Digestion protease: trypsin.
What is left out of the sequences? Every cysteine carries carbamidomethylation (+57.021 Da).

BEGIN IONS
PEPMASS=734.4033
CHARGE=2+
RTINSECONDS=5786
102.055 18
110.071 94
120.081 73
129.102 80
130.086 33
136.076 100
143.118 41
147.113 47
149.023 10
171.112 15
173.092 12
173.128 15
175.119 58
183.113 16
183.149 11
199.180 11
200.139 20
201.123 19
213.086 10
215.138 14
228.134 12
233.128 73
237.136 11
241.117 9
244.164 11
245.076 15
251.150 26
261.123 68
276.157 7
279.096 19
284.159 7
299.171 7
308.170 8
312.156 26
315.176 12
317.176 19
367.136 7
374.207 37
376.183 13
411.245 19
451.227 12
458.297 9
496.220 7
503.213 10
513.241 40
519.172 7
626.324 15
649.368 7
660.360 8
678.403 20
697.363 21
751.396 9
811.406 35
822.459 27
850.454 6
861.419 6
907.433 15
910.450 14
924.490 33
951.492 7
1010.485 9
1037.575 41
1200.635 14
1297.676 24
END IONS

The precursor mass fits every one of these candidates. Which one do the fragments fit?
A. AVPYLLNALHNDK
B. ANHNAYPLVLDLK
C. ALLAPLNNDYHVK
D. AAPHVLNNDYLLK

A, which is AVPYLLNALHNDK.

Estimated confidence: confident
Fragment assignments: 147.113 -> y1; 376.183 -> y3; 513.241 -> y4; 626.324 -> y5; 697.363 -> y6; 811.406 -> y7; 924.490 -> y8; 1037.575 -> y9; 1200.635 -> y10; 1297.676 -> y11; 171.112 -> b2; 129.102 -> y1-H2O; 130.086 -> y1-NH3; 496.220 -> y4-NH3; 143.118 -> a2; 299.171 -> int. LNA; 367.136 -> int. HND; 374.207 -> int. PYL; 110.071 -> imm(H); 136.076 -> imm(Y)